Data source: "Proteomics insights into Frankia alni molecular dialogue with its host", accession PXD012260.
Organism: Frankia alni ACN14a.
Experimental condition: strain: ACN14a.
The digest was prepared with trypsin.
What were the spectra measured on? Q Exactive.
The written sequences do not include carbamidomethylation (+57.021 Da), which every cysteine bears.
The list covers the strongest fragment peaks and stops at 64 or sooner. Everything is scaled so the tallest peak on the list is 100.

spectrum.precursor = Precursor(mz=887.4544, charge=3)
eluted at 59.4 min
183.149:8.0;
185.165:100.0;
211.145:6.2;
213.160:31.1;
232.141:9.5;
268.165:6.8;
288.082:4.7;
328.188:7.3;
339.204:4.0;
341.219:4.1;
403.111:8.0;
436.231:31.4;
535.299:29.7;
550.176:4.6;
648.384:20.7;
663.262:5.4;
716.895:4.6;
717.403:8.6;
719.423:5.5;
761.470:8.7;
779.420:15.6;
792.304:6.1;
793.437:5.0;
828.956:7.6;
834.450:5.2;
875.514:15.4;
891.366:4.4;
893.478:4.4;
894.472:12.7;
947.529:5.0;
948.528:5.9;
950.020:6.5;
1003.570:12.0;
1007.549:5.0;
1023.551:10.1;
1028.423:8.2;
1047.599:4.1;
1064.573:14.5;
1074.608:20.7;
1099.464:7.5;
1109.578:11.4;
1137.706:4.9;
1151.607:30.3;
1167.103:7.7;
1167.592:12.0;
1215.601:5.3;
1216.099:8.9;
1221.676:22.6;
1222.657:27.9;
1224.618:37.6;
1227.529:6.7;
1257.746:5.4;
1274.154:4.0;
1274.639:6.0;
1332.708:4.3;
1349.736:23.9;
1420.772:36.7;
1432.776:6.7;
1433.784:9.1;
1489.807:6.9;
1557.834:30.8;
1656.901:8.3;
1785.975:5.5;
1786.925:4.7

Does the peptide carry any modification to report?
No modification to report.

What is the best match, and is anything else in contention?
LVDDGDFLEVHAQFAQNLIVGFGR (secure, 99%)

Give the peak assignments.
mz,ion
185.165,a2
1420.772,y13
436.231,y4
213.160,b2
1557.834,y14
535.299,y5
1349.736,y12
1221.676,y11
648.384,y6
1074.608,y10
779.420,y14^2
875.514,y8
1003.570,y9
1109.578,y20^2
1023.551,y18^2
232.141,y2
1216.099,y22-17^2
761.470,y7
1656.901,y15
403.111,DDGD internal
1167.103,y21^2
828.956,y15^2
328.188,b3
950.020,y17^2
1215.601,y22-18^2
288.082,DDG internal
893.478,y16^2
1332.708,y12-17
Likely also present: VALGPLASGLTFAELASR (2+), giving b4 341.219, y8 894.472, y9 1007.549, y10 1064.573, y11 1151.607, y14 1432.776, y15 1489.807